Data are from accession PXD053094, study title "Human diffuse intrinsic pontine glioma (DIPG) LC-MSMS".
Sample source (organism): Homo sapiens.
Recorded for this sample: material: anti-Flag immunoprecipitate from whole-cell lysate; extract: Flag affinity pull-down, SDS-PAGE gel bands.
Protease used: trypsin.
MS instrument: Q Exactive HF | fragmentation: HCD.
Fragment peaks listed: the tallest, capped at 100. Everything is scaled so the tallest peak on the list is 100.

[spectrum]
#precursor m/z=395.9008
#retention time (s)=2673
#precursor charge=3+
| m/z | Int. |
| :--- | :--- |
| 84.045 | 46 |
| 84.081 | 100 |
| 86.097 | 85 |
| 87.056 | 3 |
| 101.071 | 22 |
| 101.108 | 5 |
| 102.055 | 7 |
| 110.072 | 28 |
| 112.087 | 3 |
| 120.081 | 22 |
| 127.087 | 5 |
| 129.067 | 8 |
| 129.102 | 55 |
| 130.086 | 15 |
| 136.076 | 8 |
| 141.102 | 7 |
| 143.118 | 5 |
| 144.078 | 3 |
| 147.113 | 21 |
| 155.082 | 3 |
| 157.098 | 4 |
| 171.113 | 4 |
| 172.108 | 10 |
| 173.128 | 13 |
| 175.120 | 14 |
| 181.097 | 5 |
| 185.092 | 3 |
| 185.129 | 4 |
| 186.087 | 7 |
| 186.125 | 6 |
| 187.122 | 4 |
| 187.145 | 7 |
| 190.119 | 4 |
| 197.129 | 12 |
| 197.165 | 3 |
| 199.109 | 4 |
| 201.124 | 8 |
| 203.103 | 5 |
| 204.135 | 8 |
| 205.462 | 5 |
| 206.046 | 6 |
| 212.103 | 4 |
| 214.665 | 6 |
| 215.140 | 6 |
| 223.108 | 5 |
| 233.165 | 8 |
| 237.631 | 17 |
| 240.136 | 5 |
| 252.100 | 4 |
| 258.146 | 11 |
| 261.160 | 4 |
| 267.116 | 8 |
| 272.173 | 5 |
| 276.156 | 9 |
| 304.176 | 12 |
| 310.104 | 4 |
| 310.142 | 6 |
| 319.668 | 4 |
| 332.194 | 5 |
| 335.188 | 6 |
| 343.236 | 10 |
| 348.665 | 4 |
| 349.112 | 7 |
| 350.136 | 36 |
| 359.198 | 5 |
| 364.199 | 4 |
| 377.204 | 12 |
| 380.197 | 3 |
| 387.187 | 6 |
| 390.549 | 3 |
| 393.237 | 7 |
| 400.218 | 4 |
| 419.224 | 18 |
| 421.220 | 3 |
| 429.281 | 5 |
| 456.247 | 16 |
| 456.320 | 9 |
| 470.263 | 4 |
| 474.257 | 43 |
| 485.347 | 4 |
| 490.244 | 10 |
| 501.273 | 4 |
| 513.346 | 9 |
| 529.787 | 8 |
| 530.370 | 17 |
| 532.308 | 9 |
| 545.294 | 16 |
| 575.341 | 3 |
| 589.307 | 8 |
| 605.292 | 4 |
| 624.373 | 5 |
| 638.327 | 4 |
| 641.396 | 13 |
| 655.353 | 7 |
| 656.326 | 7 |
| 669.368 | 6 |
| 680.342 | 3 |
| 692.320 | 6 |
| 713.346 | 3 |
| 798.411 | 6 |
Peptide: KITIGQAPTEK (99%)
Modifications: none; Elemental formula: C52H92N14O17; Explained intensity: 51%; Cleavages seen: 8 of 10; Observed mass: 1184.681 Da
Fragment matches: 147.113 is y1, 276.156 is y2, 377.204 is y3, 474.257 is y4, 237.631 is y4 2+, 545.294 is y5, 343.236 is b3, 456.320 is b4, 513.346 is b5, 641.396 is b6, 129.102 is y1-H2O, 130.086 is y1-NH3, 258.146 is y2-H2O, 456.247 is y4-H2O, 656.326 is y6-NH3, 713.346 is y7-NH3, 624.373 is b6-NH3, 101.108 is a1, 485.347 is a5, 400.218 is internal-TIGQ, 84.045 is imm E-H2O, 84.081 is imm K-NH3, 86.097 is imm L/I, 101.071 is imm Q, 102.055 is imm E